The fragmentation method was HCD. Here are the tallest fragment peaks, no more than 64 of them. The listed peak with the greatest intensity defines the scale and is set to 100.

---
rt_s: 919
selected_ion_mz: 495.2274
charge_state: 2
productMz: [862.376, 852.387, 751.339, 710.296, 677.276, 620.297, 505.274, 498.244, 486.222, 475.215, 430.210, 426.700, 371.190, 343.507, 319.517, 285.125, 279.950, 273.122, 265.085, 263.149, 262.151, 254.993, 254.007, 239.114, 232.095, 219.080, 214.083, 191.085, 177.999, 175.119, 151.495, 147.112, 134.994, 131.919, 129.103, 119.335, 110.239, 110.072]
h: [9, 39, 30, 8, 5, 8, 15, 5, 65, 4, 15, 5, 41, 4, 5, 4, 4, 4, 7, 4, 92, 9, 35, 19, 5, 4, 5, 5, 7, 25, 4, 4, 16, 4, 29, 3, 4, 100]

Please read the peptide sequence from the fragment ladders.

The 2+ precursor at m/z 495.2274 corresponds to a neutral mass of 988.440 Da.

y series | from C-terminus | start H2O + H+ (19.018):
y1 175.119: +156.101 = R
y2 262.151: +87.032 = S
y4 505.274: +243.123 = a gap (could be D + K, or R + S, in either order)
y5 620.297: +115.023 = D
y6 751.339: +131.042 = M
y7 852.387: +101.048 = T
Taking the last y ion from MH+ leaves 137.06 = H

The steps fix HTMD<243.123>SR, where a mass stands for residues that they leave open.

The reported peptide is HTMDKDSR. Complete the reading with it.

Gap 243.123 -> KD (243.122)
Total: 988.440 Da calculated, 988.440 Da from the precursor.

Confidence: 0.99
Fragment annotation:
110.072  H immonium
175.119  y1
239.114  b2
262.151  y2
426.700  y7^2
486.222  precursor-H2O^2
505.274  y4
620.297  y5
710.296  b6-H2O
751.339  y6
852.387  y7